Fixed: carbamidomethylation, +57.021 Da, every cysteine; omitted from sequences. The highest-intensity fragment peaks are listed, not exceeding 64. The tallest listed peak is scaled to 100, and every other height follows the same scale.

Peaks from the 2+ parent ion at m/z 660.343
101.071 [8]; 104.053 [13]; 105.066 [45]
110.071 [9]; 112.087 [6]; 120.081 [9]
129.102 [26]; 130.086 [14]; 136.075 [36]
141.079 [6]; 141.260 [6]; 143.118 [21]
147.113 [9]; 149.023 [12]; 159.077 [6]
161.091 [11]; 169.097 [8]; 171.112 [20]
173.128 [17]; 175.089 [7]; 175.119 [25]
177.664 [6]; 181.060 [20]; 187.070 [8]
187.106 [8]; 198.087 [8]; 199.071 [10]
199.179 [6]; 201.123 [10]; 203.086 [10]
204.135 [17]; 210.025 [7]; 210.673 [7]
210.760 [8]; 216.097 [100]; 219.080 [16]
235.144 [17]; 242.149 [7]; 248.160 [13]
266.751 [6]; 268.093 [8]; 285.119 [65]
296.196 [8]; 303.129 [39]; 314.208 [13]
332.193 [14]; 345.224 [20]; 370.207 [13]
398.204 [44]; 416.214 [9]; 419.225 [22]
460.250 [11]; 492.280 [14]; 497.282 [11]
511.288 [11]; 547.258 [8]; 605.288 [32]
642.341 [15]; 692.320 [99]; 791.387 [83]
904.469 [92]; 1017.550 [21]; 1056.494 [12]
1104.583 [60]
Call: SQSILVSGESGAGK
Posterior probability: 99%
Explained intensity: 64%
Backbone bonds with an ion: 10 of 13
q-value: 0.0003
Protein match: Uncharacterized protein (AXG93_4225s1010, A0A176WRP2)
Location: 240-253
Species: Marchantia polymorpha
Identified fragments: 101.071 imm(Q), 129.102 y1-H2O+, 130.086 y1-NH3+, 147.113 y1+, 159.077 internal-GE-CO, 173.128 internal-SI-CO, 187.070 internal-GE, 187.106 y2-NH3+, 198.087 b2-H2O+, 199.071 b2-NH3+, 201.123 internal-SI, 204.135 y2+, 216.097 b2+, 285.119 b3-H2O+, 296.196 internal-SIL-H2O, 303.129 b3+, 314.208 internal-SIL, 332.193 y4+, 398.204 b4-H2O+, 416.214 b4+, 419.225 y5+, 511.288 b5-H2O+, 605.288 y7+, 692.320 y8+, 791.387 y9+, 904.469 y10+, 1017.550 y11+, 1104.583 y12+

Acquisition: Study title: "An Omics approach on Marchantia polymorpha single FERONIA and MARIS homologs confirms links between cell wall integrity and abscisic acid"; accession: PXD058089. The origin of the sample is Marchantia polymorpha. Experimental condition: run type: fraction series; material: thallus with rhizoids; pooled conditions: Tak-1, Tak-2, Mpfer-1, Mpmri-1; extract: strong cation exchange fractionation; fraction: SCX fraction 5. Protease for the digest: trypsin. Fragmentation was carried out by HCD, with Q Exactive Plus as the instrument.